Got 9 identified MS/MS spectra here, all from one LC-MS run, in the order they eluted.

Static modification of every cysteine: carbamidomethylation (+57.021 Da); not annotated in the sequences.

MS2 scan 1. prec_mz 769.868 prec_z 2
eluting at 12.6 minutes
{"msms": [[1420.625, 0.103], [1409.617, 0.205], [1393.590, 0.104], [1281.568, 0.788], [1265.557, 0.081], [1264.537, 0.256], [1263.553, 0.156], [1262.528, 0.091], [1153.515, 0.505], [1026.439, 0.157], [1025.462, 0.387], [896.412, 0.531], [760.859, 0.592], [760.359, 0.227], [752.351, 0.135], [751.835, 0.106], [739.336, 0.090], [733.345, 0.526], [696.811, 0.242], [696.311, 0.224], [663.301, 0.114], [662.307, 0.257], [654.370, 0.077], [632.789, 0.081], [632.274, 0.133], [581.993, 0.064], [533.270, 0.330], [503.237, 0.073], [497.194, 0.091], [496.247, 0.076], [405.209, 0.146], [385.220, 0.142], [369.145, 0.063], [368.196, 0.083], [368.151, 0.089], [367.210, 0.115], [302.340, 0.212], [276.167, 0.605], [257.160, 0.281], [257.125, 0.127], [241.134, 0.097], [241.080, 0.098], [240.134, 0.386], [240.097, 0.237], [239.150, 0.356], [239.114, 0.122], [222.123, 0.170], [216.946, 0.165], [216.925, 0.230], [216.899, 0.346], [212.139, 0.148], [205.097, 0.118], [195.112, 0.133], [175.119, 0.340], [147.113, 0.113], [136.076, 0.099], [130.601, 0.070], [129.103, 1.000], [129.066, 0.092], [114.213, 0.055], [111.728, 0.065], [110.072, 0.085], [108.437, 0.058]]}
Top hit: KQQQEYAEQETR as its M+1 isotope, probability 99%
Calculated monoisotopic mass: 1536.7168 Da | Precursor neutral mass: 1537.721 Da (M+1 peak)
Assigned peaks:
175.119 y1 +R
276.167 y2 +T
405.209 y3 +E
533.270 y4 +Q
662.307 y5 +E
733.345 y6 +A
896.412 y7 +Y
1025.462 y8 +E
1153.515 y9 +Q
1281.568 y10 +Q
1409.617 y11 +Q
257.160 b2 +KQ
385.220 b3 +Q
503.237 b8++
1263.553 y10-H2O
1264.537 y10-NH3
632.274 y10-H2O++
696.311 y11-H2O++
696.811 y11-NH3++
239.150 b2-H2O
240.134 b2-NH3
367.210 b3-H2O
368.196 b3-NH3
496.247 b4-NH3
760.359 p-H2O++
760.859 p-NH3++
257.125 int QQ
136.076 imm Y

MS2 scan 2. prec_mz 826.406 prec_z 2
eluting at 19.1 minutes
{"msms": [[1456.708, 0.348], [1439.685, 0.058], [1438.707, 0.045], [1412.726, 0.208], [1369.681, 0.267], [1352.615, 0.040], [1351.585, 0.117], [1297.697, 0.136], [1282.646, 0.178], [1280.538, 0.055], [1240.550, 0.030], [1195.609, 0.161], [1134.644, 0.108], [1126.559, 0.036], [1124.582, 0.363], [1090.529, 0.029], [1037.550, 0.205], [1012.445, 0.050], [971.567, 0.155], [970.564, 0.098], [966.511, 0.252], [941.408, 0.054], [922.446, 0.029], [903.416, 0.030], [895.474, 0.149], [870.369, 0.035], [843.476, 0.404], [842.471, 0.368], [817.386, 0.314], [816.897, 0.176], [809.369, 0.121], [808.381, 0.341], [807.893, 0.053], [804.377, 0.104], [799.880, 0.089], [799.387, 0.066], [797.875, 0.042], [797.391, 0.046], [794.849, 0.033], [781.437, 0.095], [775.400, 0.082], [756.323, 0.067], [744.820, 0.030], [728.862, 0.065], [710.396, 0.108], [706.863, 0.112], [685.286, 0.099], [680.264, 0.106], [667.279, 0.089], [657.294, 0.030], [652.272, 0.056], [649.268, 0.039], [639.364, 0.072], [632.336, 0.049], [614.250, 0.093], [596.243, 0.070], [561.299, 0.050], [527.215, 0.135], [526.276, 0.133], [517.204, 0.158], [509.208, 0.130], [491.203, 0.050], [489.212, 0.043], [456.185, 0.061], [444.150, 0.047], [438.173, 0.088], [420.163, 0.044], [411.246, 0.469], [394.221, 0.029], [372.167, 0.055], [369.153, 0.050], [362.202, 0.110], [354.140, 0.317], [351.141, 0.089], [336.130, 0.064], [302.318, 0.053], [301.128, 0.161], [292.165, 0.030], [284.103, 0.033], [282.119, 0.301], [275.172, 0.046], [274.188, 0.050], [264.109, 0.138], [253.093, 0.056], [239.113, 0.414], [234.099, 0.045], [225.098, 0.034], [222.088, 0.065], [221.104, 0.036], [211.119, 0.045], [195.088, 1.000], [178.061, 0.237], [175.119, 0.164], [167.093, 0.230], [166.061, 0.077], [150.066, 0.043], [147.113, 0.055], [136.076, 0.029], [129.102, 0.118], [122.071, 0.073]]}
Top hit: GHSSSASAANAAIDHVR as its M+1 isotope, probability 99%
Calculated monoisotopic mass: 1649.7870 Da | Precursor neutral mass: 1650.797 Da (M+1 peak)
Assigned peaks:
175.119 y1 +R
274.188 y2 +V
411.246 y3 +H
526.276 y4 +D
639.364 y5 +I
710.396 y6 +A
781.437 y7 +A
895.474 y8 +N
966.511 y9 +A
1037.550 y10 +A
1124.582 y11 +S
1195.609 y12 +A
1282.646 y13 +S
1369.681 y14 +S
1456.708 y15 +S
728.862 y15++
797.391 y16++ +H
195.088 b2 +GH
282.119 b3 +S
369.153 b4 +S
456.185 b5 +S
527.215 b6 +A
614.250 b7 +S
685.286 b8 +A
756.323 b9 +A
870.369 b10 +N
941.408 b11 +A
1012.445 b12 +A
1240.550 b14 +ID
394.221 y3-NH3
1438.707 y15-H2O
1439.685 y15-NH3
264.109 b3-H2O
351.141 b4-H2O
438.173 b5-H2O
509.208 b6-H2O
596.243 b7-H2O
667.279 b8-H2O
167.093 a2
657.294 a8
816.897 p-H2O++
817.386 p-NH3++
225.098 int HS
253.093 int DH

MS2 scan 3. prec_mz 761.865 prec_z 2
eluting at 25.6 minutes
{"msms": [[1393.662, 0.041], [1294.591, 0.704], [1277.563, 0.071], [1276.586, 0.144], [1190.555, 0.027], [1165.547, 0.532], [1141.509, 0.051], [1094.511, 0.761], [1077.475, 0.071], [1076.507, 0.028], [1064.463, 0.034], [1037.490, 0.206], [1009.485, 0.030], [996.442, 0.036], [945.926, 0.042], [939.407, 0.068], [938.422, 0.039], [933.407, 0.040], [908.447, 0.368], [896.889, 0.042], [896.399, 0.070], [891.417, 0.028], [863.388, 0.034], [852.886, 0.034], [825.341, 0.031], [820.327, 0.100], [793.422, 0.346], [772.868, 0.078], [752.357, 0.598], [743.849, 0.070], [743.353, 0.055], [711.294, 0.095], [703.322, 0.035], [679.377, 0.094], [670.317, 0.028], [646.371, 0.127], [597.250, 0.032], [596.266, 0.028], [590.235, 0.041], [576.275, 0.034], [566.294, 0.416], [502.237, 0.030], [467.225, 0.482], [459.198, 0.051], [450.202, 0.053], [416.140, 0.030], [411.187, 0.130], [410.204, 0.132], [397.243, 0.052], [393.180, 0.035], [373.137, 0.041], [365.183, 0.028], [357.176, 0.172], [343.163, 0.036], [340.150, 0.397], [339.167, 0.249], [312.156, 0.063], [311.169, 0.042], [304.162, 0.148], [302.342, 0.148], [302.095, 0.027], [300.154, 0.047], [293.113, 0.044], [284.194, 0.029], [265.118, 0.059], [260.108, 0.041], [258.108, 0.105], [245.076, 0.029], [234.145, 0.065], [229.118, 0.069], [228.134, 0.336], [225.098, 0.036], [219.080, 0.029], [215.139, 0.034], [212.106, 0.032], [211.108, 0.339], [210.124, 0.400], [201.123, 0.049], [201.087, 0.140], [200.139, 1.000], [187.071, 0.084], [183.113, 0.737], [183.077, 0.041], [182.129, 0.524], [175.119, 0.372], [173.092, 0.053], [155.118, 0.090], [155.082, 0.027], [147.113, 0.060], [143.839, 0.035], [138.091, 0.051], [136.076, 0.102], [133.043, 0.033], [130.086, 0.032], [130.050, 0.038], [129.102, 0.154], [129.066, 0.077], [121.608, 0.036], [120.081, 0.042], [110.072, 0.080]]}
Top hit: QVEAGEDNIVYER as its M+1 isotope, probability 99%
Calculated monoisotopic mass: 1520.7107 Da | Precursor neutral mass: 1521.715 Da (M+1 peak)
Assigned peaks:
175.119 y1 +R
304.162 y2 +E
467.225 y3 +Y
566.294 y4 +V
679.377 y5 +I
793.422 y6 +N
908.447 y7 +D
1037.490 y8 +E
1094.511 y9 +G
1165.547 y10 +A
1294.591 y11 +E
1393.662 y12 +V
228.134 b2 +QV
357.176 b3 +E
450.202 y3-NH3
891.417 y7-NH3
1076.507 y9-H2O
1077.475 y9-NH3
1276.586 y11-H2O
1277.563 y11-NH3
210.124 b2-H2O
211.108 b2-NH3
339.167 b3-H2O
340.150 b3-NH3
410.204 b4-H2O
411.187 b4-NH3
596.266 b6-H2O
597.250 b6-NH3
711.294 b7-H2O
825.341 b8-H2O
938.422 b9-H2O
939.407 b9-NH3
200.139 a2
752.357 p-H2O++
129.066 int AG
173.092 int EA-CO
183.077 int EA-H2O
187.071 int GE
201.087 int EA
201.123 int VE-CO
229.118 int VE
245.076 int ED
258.108 int EAG
265.118 int YE-CO
293.113 int YE
300.154 int VEA
343.163 int DNI
373.137 int AGED
416.140 int GEDN
136.076 imm Y

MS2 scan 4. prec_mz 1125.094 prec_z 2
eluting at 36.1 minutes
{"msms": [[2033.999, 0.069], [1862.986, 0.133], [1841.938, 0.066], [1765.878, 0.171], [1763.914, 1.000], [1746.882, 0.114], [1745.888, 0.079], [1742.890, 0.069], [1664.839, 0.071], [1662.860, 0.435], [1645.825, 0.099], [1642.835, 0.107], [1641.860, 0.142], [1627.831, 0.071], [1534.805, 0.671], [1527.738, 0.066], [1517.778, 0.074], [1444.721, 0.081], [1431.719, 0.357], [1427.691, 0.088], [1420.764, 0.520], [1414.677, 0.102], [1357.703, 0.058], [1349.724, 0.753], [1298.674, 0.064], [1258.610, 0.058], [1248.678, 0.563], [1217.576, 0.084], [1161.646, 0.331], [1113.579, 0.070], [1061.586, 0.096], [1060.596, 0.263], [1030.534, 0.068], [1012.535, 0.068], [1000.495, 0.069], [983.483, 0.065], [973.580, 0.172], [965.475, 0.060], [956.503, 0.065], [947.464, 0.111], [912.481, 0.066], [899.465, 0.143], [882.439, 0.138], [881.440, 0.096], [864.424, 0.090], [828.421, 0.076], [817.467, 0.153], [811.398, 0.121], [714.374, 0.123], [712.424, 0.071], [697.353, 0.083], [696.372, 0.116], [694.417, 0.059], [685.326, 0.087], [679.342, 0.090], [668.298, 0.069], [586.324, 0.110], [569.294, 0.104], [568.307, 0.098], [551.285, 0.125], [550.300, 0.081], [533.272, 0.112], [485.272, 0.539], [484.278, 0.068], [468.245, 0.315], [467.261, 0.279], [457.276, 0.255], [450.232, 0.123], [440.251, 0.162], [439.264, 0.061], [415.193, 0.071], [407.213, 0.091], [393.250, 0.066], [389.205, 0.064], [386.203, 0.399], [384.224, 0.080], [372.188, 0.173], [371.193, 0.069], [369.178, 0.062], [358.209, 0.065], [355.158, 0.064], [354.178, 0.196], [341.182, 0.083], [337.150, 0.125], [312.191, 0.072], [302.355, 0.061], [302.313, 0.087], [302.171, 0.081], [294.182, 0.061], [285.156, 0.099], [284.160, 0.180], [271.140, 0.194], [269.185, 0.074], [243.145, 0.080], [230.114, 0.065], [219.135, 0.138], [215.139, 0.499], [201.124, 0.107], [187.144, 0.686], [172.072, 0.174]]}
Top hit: TIGNVTQNATSTSRPLTVSTLS as its M+1 isotope, probability 99%
Calculated monoisotopic mass: 2247.1707 Da | Precursor neutral mass: 2248.173 Da (M+1 peak)
Assigned peaks:
219.135 y2 +LS
407.213 y4 +ST
817.467 y8
973.580 y9 +R
1060.596 y10 +S
1161.646 y11 +T
1248.678 y12 +S
1349.724 y13 +T
1420.764 y14 +A
1534.805 y15 +N
1662.860 y16 +Q
1763.914 y17 +T
1862.986 y18 +V
215.139 b2 +TI
386.203 b4 +GN
485.272 b5 +V
586.324 b6 +T
714.374 b7 +Q
828.421 b8 +N
899.465 b9 +A
1000.495 b10 +T
1431.719 b14
1641.860 b16 +PL
1742.890 b17 +T
201.124 y2-H2O
302.171 y3-H2O
389.205 y4-H2O
1517.778 y15-NH3
1645.825 y16-NH3
1745.888 y17-H2O
1746.882 y17-NH3
369.178 b4-NH3
467.261 b5-H2O
468.245 b5-NH3
568.307 b6-H2O
569.294 b6-NH3
696.372 b7-H2O
697.353 b7-NH3
811.398 b8-NH3
881.440 b9-H2O
882.439 b9-NH3
983.483 b10-NH3
1258.610 b13-NH3
1414.677 b14-NH3
912.481 b18-H2O++
956.503 b19-NH3++
187.144 a2
358.209 a4
457.276 a5
172.072 int GN
230.114 int TQ
271.140 int GNV
285.156 int IGN
294.182 int PLT-H2O
312.191 int PLT
372.188 int GNVT
384.224 int IGNV
415.193 int TQNA

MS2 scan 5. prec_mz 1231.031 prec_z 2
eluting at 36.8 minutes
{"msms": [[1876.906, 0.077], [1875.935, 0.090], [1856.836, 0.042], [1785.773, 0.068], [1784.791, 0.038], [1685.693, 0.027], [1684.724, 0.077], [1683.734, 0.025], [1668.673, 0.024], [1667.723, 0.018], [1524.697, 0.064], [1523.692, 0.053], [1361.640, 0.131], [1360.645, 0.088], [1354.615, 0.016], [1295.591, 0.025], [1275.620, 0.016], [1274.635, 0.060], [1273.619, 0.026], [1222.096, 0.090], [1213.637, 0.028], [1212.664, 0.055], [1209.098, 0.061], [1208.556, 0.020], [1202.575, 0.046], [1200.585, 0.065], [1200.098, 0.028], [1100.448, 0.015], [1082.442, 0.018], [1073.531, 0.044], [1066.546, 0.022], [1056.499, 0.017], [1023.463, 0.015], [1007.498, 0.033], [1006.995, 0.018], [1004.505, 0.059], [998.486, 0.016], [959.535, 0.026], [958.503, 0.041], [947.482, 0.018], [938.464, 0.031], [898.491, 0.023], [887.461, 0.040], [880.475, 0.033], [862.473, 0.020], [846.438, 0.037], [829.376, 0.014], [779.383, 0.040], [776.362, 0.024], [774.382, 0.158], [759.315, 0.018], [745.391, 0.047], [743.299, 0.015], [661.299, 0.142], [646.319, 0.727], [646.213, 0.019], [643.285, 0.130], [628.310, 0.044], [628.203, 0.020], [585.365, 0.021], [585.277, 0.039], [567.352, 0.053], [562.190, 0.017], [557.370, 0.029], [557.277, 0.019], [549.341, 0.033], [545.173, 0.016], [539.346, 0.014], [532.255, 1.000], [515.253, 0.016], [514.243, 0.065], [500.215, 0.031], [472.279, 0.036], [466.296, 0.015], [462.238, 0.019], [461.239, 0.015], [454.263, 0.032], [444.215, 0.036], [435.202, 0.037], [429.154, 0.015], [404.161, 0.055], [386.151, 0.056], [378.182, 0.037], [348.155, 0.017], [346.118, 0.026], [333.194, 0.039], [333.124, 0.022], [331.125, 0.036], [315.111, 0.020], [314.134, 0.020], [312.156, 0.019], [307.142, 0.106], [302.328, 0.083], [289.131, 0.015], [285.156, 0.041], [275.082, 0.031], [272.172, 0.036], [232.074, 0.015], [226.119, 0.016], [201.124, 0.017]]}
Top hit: ISENCATCYSAEDAILEPGACK as its M+2 isotope, probability 99%
Calculated monoisotopic mass: 2458.0451 Da | Precursor neutral mass: 2460.047 Da (M+2 peak)
Assigned peaks:
307.142 y2 +CK
378.182 y3 +A
435.202 y4 +G
532.255 y5 +P
661.299 y6 +E
774.382 y7 +L
887.461 y8 +I
958.503 y9 +A
1073.531 y10 +D
1202.575 y11 +E
1273.619 y12 +A
1360.645 y13 +S
1523.692 y14 +Y
1683.734 y15 +C
1784.791 y16 +T
201.124 b2 +IS
444.215 b4 +EN
1685.693 b15
289.131 y2-H2O
643.285 y6-H2O
1056.499 y10-NH3
628.310 y12-H2O++
312.156 b3-H2O
1668.673 b15-NH3
226.119 int PGA
315.111 int CAT-H2O
331.125 int SEN
333.124 int CAT
346.118 int NCA
386.151 int PGAC
1361.640 y13 isotope
1524.697 y14 isotope
1684.724 y15 isotope

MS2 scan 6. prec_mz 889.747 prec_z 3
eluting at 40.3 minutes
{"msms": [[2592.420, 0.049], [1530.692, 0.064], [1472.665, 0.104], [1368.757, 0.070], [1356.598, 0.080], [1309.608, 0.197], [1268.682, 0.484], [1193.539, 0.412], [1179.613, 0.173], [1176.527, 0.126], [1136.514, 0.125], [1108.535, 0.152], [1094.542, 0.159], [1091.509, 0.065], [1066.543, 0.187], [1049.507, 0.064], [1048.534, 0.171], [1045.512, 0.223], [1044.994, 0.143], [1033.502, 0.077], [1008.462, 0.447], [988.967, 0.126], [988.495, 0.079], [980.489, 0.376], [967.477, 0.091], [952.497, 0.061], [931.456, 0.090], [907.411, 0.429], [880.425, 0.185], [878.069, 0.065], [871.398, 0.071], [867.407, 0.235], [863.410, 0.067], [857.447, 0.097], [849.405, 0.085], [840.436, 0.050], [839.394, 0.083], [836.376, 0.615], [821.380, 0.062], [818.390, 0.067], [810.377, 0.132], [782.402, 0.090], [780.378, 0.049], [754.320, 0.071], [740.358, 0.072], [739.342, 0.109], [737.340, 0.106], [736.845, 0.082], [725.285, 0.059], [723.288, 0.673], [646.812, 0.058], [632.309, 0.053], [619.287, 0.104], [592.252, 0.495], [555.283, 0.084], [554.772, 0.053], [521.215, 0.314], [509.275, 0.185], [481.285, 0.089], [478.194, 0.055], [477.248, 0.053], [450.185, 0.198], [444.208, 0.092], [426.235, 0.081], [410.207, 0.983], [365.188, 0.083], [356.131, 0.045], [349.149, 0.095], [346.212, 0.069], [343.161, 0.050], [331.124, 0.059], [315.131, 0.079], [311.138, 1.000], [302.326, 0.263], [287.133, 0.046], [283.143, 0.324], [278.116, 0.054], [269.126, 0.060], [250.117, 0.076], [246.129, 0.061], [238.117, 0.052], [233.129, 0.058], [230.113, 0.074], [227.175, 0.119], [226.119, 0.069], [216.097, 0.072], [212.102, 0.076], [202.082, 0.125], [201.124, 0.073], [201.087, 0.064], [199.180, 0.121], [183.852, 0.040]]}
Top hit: LLMDHEAGIQSNYGQTALMAACDR as its M+2 isotope, probability 99%
Calculated monoisotopic mass: 2664.2094 Da | Precursor neutral mass: 2666.219 Da (M+2 peak)
Assigned peaks:
450.185 y3 +CDR
521.215 y4 +A
592.252 y5 +A
723.288 y6 +M
836.376 y7 +L
907.411 y8 +A
1008.462 y9 +T
1136.514 y10 +Q
1193.539 y11 +G
1356.598 y12 +Y
227.175 b2 +LL
739.342 b6
810.377 b7 +A
867.407 b8 +G
980.489 b9 +I
1108.535 b10 +Q
554.772 b10++
1309.608 b12 +SN
1472.665 b13 +Y
736.845 b13++
1176.527 y11-NH3
849.405 b8-H2O
1091.509 b10-NH3
646.812 b12-NH3++
871.398 b16-NH3++
199.180 a2
201.087 int EA
202.082 int SN
212.102 int QT-H2O
216.097 int QS
230.113 int QT
269.126 int GQT-H2O
287.133 int GQT
349.149 int YGQ
737.340 b13++ isotope

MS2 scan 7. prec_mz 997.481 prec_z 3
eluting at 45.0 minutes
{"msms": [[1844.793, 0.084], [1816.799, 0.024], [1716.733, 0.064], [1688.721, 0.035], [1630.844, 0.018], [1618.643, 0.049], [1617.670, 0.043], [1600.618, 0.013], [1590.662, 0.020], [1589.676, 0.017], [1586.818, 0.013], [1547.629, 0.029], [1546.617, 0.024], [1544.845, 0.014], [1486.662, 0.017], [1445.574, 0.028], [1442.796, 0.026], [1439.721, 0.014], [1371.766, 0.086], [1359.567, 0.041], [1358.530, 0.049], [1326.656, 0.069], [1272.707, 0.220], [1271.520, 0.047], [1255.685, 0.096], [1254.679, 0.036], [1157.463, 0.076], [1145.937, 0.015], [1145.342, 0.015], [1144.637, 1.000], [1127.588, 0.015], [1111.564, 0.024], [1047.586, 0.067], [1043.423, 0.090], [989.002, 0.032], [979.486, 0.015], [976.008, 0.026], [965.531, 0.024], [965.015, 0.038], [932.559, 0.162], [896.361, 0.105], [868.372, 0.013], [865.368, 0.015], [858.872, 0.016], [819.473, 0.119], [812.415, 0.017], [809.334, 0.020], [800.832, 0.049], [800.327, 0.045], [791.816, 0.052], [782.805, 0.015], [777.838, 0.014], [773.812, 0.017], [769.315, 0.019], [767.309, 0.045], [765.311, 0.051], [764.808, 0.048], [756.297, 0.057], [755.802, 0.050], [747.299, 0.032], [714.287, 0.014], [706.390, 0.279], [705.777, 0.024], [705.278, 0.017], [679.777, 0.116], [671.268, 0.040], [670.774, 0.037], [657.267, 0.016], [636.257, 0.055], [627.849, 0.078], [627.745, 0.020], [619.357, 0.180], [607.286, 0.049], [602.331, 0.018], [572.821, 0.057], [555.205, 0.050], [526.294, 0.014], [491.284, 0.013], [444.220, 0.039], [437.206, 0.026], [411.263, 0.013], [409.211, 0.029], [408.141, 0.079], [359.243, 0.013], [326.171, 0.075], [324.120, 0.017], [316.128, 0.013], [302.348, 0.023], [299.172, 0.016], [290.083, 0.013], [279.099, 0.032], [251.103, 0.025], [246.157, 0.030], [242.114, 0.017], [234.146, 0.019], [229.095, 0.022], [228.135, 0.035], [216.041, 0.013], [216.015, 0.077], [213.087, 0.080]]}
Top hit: RTGEYCEFNNSSTAVQPDLLSPYLAR as its M+2 isotope, probability 99%
Calculated monoisotopic mass: 2987.4083 Da | Precursor neutral mass: 2989.421 Da (M+2 peak)
Assigned peaks:
246.157 y2 +AR
359.243 y3 +L
619.357 y5 +PY
706.390 y6 +S
819.473 y7 +L
932.559 y8 +L
1047.586 y9 +D
1144.637 y10 +P
572.821 y10++
1272.707 y11 +Q
1371.766 y12 +V
1442.796 y13 +A
1111.564 y20++
444.220 b4
607.286 b5 +Y
767.309 b6 +C
896.361 b7 +E
1043.423 b8 +F
1157.463 b9 +N
1271.520 b10 +N
636.257 b10++
1358.530 b11 +S
679.777 b11++
1445.574 b12 +S
1546.617 b13 +T
773.812 b13++
1617.670 b14 +A
809.334 b14++
1716.733 b15 +V
858.872 b15++
1844.793 b16 +Q
602.331 y5-NH3
1254.679 y11-H2O
1255.685 y11-NH3
627.849 y11-H2O++
627.745 b10-NH3++
670.774 b11-H2O++
671.268 b11-NH3++
714.287 b12-H2O++
764.808 b13-H2O++
765.311 b13-NH3++
1600.618 b14-NH3
800.327 b14-H2O++
800.832 b14-NH3++
1589.676 a14
1816.799 a16
213.087 int PD
228.135 int VQ
229.095 int NN
290.083 int CE
299.172 int AVQ
316.128 int NNS
326.171 int PDL
411.263 int LLSP
1547.629 b13 isotope

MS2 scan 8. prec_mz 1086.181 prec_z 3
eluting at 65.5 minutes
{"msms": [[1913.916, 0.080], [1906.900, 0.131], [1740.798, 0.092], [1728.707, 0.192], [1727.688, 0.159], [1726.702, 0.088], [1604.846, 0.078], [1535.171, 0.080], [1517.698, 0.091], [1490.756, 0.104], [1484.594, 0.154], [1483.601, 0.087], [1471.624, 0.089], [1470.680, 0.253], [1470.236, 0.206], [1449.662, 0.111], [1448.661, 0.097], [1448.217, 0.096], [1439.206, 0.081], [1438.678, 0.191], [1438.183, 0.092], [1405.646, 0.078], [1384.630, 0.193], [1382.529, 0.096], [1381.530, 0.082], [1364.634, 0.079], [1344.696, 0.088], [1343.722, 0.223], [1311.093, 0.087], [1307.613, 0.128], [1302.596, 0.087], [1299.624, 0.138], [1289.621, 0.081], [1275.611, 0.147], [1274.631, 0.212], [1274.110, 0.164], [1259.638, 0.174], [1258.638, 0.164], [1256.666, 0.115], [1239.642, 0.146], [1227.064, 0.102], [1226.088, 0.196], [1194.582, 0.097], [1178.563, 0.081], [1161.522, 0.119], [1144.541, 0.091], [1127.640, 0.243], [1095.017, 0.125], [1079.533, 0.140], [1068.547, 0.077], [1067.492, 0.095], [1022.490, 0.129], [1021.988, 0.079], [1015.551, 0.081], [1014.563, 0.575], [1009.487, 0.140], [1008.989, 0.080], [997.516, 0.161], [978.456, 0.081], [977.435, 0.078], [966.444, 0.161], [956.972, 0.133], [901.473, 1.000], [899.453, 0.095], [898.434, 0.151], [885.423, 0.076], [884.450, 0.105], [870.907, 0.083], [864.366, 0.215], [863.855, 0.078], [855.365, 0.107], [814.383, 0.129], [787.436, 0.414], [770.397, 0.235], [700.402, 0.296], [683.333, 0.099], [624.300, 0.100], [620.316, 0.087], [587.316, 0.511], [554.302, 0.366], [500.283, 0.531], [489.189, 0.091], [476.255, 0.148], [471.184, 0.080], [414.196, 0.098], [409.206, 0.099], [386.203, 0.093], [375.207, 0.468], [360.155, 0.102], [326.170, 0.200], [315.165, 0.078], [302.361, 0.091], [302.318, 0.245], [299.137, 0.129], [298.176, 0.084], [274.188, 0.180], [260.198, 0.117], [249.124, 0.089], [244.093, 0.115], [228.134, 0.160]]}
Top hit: TSQPDIYYVM[Oxidation]EGPQLLDKFEDFFTPMK as its M+1 isotope, probability 90%
Calculated monoisotopic mass: 3254.5192 Da | Precursor neutral mass: 3255.521 Da (M+1 peak)
Assigned peaks:
375.207 y3 +PMK
476.255 y4 +T
770.397 y6 +FF
885.423 y7 +D
1161.522 y9 +FE
1289.621 y10 +K
956.972 y16++
1095.017 y18++ +M[Oxidation]E
1144.541 y19++ +V
1226.088 y20++ +Y
1307.613 y21++ +Y
414.196 b4
1067.492 b9
1275.611 y21-CH4SO++
299.137 b3-H2O
624.300 b6-H2O
386.203 a4

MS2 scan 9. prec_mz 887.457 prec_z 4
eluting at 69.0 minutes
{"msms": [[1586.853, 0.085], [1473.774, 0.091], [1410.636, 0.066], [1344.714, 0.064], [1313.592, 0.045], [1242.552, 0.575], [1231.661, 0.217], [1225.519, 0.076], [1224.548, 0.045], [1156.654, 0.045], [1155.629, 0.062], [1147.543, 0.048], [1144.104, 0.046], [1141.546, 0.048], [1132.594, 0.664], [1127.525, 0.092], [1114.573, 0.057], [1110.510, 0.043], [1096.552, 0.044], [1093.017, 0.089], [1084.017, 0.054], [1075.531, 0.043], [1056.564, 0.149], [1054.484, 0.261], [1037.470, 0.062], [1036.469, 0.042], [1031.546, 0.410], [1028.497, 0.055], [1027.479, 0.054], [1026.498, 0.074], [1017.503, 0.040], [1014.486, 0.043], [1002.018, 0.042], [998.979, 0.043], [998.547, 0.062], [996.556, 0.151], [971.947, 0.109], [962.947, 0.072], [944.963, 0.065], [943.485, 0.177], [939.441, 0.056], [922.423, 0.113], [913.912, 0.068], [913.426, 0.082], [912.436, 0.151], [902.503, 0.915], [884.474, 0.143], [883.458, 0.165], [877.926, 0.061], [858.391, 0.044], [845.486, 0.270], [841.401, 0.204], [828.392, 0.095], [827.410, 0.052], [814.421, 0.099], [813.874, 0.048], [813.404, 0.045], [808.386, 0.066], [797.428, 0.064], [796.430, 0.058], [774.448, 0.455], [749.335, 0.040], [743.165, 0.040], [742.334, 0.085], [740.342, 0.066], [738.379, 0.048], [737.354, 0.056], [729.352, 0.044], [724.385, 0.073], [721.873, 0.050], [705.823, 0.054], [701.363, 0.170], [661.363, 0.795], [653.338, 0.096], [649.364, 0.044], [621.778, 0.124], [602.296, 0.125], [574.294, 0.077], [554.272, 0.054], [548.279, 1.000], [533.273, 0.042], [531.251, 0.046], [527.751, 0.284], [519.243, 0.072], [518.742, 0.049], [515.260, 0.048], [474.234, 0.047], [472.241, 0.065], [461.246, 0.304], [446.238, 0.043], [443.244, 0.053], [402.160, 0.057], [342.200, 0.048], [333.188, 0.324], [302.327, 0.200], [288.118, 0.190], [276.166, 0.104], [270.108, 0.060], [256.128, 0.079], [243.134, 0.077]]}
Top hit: GMPTAHFVANTDP[Oxidation]ASFAQVIELVTEGAILSQGTR as its M+2 isotope, probability 90%
Calculated monoisotopic mass: 3543.7668 Da | Precursor neutral mass: 3545.799 Da (M+2 peak)
Assigned peaks:
276.166 y2 +TR
333.188 y3 +G
461.246 y4 +Q
548.279 y5 +S
661.363 y6 +L
774.448 y7 +I
845.486 y8 +A
902.503 y9 +G
1031.546 y10 +E
1132.594 y11 +T
1231.661 y12 +V
1473.774 y14 +EL
1586.853 y15 +I
742.334 b7
841.401 b8 +V
912.436 b9 +A
1127.525 b11 +NT
1242.552 b12 +D
621.778 b12++
531.251 y5-NH3
1114.573 y11-H2O
1110.510 b11-NH3
1224.548 b12-H2O
1225.519 b12-NH3
1027.479 b20-H2O++
813.404 a8
243.134 int IE
270.108 int TEG-H2O
288.118 int TEG
342.200 int VIE
402.160 int ANTD
446.238 int FAQV
554.272 int PTAHF
653.338 int PTAHFV

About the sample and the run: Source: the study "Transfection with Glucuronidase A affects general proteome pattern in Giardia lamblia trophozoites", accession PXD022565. The sample derives from Giardia duodenalis assemblage B. The study tests how stable transfection with a plasmid expressing a foreign gene (E. coli glucuronidase A, GusA, with a puromycin resistance marker) changes the whole proteome of Giardia lamblia WBC6 trophozoites. Untransfected and GusA-transfected trophozoites were compared by label-free shotgun proteomics with three biological replicates each and three repeat injections. Sample conditions: strain: WBC6; material: trophozoites; genotype: wild type (untransfected); medium: modified TYI-S-33. Digestion protease: trypsin. Fragmentation by HCD; spectra measured on Q Exactive HF.